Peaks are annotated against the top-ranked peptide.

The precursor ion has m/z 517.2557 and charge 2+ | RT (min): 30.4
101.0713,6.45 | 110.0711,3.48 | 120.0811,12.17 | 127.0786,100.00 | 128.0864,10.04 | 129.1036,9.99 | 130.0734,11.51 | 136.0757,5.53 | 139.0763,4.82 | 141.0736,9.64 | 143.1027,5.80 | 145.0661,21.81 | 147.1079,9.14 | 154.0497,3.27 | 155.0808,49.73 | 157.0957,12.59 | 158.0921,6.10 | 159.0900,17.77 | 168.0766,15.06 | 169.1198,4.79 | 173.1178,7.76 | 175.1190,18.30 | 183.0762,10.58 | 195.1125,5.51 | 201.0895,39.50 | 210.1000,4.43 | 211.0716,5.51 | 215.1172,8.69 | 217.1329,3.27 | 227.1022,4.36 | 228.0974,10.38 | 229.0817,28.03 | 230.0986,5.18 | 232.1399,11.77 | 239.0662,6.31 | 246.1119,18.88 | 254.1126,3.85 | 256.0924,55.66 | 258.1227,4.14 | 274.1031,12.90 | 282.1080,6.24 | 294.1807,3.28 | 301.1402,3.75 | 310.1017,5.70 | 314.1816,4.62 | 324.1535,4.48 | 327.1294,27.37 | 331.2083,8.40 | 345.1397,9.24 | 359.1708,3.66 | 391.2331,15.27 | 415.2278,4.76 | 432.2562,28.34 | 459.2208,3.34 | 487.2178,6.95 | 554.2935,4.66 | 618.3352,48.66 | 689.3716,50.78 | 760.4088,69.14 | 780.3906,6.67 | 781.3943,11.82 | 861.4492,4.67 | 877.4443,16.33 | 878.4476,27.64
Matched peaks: {"y7": 760.4088, "b2-H2O": 256.0924, "y6": 689.3716, "y5": 618.3352, "y4": 432.2562, "b3-H2O": 327.1294, "y1": 175.1190, "immonium W": 159.0900, "b2": 274.1031, "int(VG)": 157.0957, "y2": 232.1399, "int(VG-CO)": 129.1036, "b3": 345.1397, "y3": 331.2083, "y1-NH3": 158.0921, "y4-NH3": 415.2278, "y8": 861.4492, "y3-NH3": 314.1816, "int(AW)": 258.1227, "int(AWT)": 359.1708}
Top candidate: [+57.0215]-DTAAWTVGR, probability 0.80 or D[+57.0215]TAAWTVGR, probability 0.10
The site of the modification is ambiguous.
Precursor neutral mass: 1032.497 Da

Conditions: The sample was prepared from Homo sapiens. RIPA/IP buffer lysis, anti-Flag M2 magnetic bead pull-down, 3xFlag peptide elution, reduction, alkylation, trypsin digestion, C18 desalting; LC-MS/MS on Q Exactive. Conditions of this sample: strain: U2OS; material: cells; genotype: stable expression of 3xFlag-tagged C3orf33; treatment: anti-Flag affinity purification; medium: DMEM high glucose with 10% FBS; extract: anti-Flag bead eluate (3xFlag peptide competition). Proteins were proteolysed with trypsin. Mass spectrometer used: Q Exactive.